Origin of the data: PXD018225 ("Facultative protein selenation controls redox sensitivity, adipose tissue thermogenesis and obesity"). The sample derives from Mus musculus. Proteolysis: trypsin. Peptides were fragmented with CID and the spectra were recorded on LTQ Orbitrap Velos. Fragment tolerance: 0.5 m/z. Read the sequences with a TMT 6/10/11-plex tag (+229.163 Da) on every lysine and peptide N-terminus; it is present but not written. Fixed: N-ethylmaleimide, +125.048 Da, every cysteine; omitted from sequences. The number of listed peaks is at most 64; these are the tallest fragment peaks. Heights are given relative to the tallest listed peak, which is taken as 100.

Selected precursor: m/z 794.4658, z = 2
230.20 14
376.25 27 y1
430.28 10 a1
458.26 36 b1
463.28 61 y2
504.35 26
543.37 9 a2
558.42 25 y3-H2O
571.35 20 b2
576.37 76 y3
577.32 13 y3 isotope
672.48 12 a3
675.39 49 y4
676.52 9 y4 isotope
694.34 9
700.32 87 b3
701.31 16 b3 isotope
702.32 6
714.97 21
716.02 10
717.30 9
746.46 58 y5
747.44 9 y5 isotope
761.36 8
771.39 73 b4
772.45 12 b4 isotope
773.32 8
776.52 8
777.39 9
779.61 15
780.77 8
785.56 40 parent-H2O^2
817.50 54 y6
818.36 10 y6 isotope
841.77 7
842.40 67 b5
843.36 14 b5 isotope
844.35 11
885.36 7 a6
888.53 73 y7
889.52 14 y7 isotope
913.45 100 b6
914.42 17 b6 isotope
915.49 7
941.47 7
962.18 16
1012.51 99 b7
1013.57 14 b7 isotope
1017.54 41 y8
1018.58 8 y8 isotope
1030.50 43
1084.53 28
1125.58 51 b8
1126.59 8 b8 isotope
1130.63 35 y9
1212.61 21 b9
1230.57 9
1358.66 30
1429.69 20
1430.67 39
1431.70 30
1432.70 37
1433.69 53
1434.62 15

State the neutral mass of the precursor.
Using (m/z − 1.00728) × 2, the mass is 1586.917 Da.

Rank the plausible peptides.
  CLEAAAVLSK (firm)

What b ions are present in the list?
b1, b2, b3, b4, b5, b6, b7, b8 and b9.

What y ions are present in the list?
y1, y2, y3, y4, y5, y6, y7, y8 and y9.

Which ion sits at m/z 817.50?
The peak at m/z 817.50 comes from y6, that is, the last 6 residues (AAVLSK), charge 1+.

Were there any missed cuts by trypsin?
No.